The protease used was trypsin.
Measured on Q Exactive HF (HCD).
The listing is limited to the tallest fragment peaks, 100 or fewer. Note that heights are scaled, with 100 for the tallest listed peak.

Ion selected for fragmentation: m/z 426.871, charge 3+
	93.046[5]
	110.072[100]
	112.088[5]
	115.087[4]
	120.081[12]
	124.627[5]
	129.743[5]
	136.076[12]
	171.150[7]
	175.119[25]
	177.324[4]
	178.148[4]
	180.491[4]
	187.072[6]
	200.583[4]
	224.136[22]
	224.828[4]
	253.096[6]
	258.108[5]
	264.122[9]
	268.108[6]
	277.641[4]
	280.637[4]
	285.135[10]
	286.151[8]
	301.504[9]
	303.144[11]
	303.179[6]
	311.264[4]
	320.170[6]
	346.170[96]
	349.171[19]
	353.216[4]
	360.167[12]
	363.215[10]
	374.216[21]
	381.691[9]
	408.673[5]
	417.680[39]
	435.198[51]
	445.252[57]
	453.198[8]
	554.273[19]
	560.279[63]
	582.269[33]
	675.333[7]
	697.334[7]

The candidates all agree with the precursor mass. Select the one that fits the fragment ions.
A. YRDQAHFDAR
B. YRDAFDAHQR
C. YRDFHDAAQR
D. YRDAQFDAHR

C. Matched b and y fragment ions: 3 for A, 4 for B, 13 for C and 3 for D.

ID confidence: 0.99
Fragment matches: 110.072 -> imm. H, 560.279 -> y5+, 445.252 -> y4+, 435.198 -> b3+, 417.680 -> b6++, 582.269 -> b4+, 175.119 -> y1+, 374.216 -> y3+, 349.171 -> y6++, 554.273 -> a4+, 360.167 -> b5++, 120.081 -> imm. F, 136.076 -> imm. Y, 303.144 -> b2-NH3+, 285.135 -> int(FH), 286.151 -> y2-NH3+, 453.198 -> b7++, 697.334 -> y6+, 320.170 -> b2+, 187.072 -> int(DA), 303.179 -> y2+, 258.108 -> int(DAA), 408.673 -> b6-H2O++, 112.088 -> imm. R-NH3